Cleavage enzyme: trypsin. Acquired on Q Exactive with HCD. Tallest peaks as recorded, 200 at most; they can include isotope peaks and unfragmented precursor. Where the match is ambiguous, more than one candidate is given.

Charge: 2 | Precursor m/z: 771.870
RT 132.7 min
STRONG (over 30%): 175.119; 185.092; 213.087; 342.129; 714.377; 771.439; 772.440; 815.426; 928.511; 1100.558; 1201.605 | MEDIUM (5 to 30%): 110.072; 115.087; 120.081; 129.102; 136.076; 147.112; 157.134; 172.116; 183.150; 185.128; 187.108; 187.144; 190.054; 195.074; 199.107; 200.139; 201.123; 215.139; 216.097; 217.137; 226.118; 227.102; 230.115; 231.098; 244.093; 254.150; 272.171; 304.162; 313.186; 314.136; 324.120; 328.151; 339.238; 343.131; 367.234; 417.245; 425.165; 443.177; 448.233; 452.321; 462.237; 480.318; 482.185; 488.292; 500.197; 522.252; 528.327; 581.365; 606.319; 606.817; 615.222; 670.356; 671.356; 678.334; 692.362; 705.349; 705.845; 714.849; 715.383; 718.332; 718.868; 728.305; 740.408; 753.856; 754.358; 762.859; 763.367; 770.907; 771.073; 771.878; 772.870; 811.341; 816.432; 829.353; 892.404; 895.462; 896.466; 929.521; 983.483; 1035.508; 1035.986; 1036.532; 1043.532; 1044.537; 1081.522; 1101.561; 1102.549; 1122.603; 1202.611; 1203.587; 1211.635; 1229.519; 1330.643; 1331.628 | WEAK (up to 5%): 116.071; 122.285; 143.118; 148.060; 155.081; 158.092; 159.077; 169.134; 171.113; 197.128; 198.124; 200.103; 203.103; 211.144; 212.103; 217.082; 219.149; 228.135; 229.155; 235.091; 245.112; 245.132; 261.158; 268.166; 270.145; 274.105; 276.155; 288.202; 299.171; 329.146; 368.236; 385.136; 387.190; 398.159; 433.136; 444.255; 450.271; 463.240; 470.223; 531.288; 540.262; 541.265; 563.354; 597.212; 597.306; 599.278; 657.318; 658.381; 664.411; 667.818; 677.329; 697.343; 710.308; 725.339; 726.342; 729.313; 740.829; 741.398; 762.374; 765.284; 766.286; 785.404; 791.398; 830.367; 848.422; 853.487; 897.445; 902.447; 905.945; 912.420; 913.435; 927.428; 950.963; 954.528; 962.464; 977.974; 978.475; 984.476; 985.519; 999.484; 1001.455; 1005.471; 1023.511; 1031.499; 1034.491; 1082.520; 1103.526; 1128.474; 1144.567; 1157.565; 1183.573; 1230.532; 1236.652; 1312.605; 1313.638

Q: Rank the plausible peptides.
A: DPETGDLTPEAIER (99%)

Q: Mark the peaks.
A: 157.134 internal AI-CO, 158.092 y1-NH3, 159.077 internal TG, 171.113 internal TP-CO, 175.119 y1, 185.092 a2, 185.128 internal AI, 187.144 internal LT-CO, 195.074 b2-H2O, 197.128 internal LT-H2O, 199.107 internal TP, 203.103 internal ET-CO, 213.087 b2, 215.139 internal LT, 227.102 internal PE, 231.098 internal ET, 274.105 internal TGD, 304.162 y2, 314.136 a3, 324.120 b3-H2O, 328.151 internal PET, 342.129 b3, 343.131 b3+i, 387.190 internal TGDL, 417.245 y3, 425.165 b4-H2O, 443.177 b4, 482.185 b5-H2O, 500.197 b5, 540.262 internal PEAIE, 597.212 b6-H2O, 615.222 b6, 657.318 y12-NH3^2, 697.343 y6-NH3, 705.349 y13-H2O^2, 705.845 y13-H2O^2+i, 714.377 y6, 715.383 y6+i, 728.305 b7, 729.313 b7+i, 762.859 parent-H2O^2, 763.367 parent-H2O^2+i, 811.341 b8-H2O, 815.426 y7, 816.432 y7+i, 829.353 b8, 928.511 y8, 929.521 y8+i, 1043.532 y9, 1044.537 y9+i, 1100.558 y10, 1101.561 y10+i, 1201.605 y11, 1202.611 y11+i, 1330.643 y12

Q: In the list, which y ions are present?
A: y1, y2, y3, y6, y7, y8, y9, y10, y11 and y12.